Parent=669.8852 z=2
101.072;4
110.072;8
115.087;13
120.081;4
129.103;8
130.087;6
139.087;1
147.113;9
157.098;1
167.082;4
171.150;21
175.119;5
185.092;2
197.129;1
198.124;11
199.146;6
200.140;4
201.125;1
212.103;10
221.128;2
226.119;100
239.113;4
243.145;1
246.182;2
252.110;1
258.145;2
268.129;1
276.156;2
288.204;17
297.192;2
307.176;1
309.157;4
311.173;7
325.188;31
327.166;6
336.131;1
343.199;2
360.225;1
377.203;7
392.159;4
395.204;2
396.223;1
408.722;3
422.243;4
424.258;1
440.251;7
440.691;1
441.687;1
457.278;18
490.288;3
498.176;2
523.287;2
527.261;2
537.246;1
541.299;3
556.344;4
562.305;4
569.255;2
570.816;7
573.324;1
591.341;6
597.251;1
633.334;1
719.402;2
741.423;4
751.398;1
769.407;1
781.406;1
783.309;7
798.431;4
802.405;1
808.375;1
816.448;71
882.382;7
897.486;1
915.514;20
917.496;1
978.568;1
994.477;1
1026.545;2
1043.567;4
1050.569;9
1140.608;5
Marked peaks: 147.113 = y1, 276.156 = y2, 377.203 = y3, 490.288 = y4, 591.341 = y5, 719.402 = y6, 816.448 = y7, 408.722 = y7^2, 915.514 = y8, 1043.567 = y9, 1140.608 = y10, 570.816 = y10^2, 199.146 = b2, 424.258 = b4, 129.103 = y1-18, 130.087 = y1-17, 258.145 = y2-18, 573.324 = y5-18, 798.431 = y7-18, 1026.545 = y9-17, 562.305 = y10-17^2, 171.150 = a2, 309.157 = internal-PQT-18, 325.188 = internal-VPQ, 327.166 = internal-PQT, 343.199 = internal-QTL, 422.243 = internal-PQVP, 440.251 = internal-PQTL, 541.299 = internal-PQTLT, 101.072 = imm(Q)
First choice: VVPQVPQTLTEK
Chance of being right: 0.99
Modifications: none | Calculated mass: 1337.7555 Da | Precursor error: +0.3 ppm | Bonds covered: 10 of 11 | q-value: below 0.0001 | Species: Neurospora crassa | Precursor neutral mass: 1337.756 Da | Residues whose order the peaks leave open: none

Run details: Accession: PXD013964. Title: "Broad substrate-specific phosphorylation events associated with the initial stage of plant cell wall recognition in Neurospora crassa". Sample species: Neurospora crassa. Conditions of this sample: strain: FGSC 2489; genotype: wild type; medium: Vogel's salts, pre-grown on 2% sucrose; treatment: D-xylose; dose: 2 mM; time: 2 minute. Cleaved with trypsin. Data acquired on Q Exactive.